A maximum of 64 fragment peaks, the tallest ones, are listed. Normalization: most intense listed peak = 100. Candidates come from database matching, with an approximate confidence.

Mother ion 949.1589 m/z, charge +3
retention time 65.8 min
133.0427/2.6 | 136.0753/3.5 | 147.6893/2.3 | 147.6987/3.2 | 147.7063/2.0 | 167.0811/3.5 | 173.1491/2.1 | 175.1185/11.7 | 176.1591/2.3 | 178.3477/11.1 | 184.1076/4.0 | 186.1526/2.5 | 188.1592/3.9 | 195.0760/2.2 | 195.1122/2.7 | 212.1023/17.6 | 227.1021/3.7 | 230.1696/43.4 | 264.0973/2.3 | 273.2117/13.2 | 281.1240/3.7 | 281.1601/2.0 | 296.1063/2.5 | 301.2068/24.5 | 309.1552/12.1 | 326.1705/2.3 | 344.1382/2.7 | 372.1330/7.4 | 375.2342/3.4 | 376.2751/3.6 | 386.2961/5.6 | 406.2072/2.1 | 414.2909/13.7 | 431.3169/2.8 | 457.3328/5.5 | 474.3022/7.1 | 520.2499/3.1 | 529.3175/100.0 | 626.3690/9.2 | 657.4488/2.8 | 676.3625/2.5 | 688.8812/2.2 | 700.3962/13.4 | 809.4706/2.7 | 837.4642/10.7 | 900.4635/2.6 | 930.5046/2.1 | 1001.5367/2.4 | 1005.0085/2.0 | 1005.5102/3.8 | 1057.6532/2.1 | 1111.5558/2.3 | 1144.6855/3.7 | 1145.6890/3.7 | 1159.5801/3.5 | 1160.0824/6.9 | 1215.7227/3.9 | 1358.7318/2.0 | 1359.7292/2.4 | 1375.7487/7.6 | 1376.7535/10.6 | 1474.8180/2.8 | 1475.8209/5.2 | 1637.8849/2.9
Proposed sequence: (+229.16)-ALDPPNPNC(+57.02)YVC(+57.02)ASK(+229.16)PEVTVR
Confidence in the match: secure, 99%
Mass error: -4.2 ppm; Share of listed intensity explained: 80%; Cleavages seen: 15 of 20; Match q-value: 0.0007; Neutral mass: 2844.455 Da; Peptide ends: one end was not made by the enzyme; Order not shown by the fragments: P5-N6, P7-C9, P16-E17, T19-V20
Assigned peaks:
| m/z | ion |
|---|---|
| 175.1185 | y1+ |
| 375.2342 | y3+ |
| 474.3022 | y4+ |
| 700.3962 | y6+ |
| 1057.6532 | y7+ |
| 1144.6855 | y8+ |
| 1215.7227 | y9+ |
| 1375.7487 | y10+ |
| 1474.8180 | y11+ |
| 1637.8849 | y12+ |
| 1005.0085 | y15++ |
| 301.2068 | b1+ |
| 414.2909 | b2+ |
| 529.3175 | b3+ |
| 626.3690 | b4+ |
| 837.4642 | b6+ |
| 1358.7318 | y10-NH3+ |
| 273.2117 | a1+ |
| 386.2961 | a2+ |
| 809.4706 | a6+ |
| 184.1076 | internal PN-CO |
| 195.1122 | internal PP |
| 212.1023 | internal PN |
| 227.1021 | internal PE |
| 309.1552 | internal PPN |
| 326.1705 | internal LDP |
| 372.1330 | internal PNC(+57.02) |
| 406.2072 | internal PPNP |
| 520.2499 | internal PPNPN |
| 676.3625 | internal C(+57.02)ASK(+229.16) |
| 133.0427 | imm. C(cam) |
| 136.0753 | imm. Y |
| 230.1696 | intact tag |
| 1005.5102 | y15++ isotope |
| 1145.6890 | y8+ isotope |
| 1359.7292 | y10-NH3+ isotope |
| 1376.7535 | y10+ isotope |

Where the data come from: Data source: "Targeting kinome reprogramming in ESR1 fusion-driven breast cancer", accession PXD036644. Organisms in this study: Homo sapiens and Mus musculus. Sample details: material: patient-derived xenograft tumor; clinical group: ER-positive breast cancer; fraction: 05. Digestion enzyme: trypsin. Instrument and fragmentation method: LTQ Orbitrap, HCD.